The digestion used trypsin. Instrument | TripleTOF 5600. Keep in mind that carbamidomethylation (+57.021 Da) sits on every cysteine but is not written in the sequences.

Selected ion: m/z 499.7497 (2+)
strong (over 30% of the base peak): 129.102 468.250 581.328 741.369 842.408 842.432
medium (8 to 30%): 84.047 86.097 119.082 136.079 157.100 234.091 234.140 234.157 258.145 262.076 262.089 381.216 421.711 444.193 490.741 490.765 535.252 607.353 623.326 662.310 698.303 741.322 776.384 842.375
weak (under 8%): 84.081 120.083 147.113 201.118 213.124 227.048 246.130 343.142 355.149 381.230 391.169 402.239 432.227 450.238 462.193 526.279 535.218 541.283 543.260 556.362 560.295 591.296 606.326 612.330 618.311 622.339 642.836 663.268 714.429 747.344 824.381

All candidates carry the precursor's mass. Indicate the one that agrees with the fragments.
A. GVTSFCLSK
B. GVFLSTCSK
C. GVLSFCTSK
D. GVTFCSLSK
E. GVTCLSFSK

Option E. Compare the matched b and y ions: 6 for A, 4 for B, 4 for C, 6 for D and 9 for E.

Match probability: 0.99
Identified fragments: 84.08 = imm K-NH3, 86.10 = imm L/I, 120.08 = imm F, 129.10 = a2, 147.11 = y1, 157.10 = b2, 234.09 = TC-CO internal, 258.15 = b3, 262.09 = TC internal, 381.22 = y3, 421.71 = y7²⁺, 450.24 = y4-H2O, 468.25 = y4, 490.74 = precursor-H2O²⁺, 581.33 = y5, 741.37 = y6, 747.34 = b7-H2O, 824.38 = y7-H2O, 842.41 = y7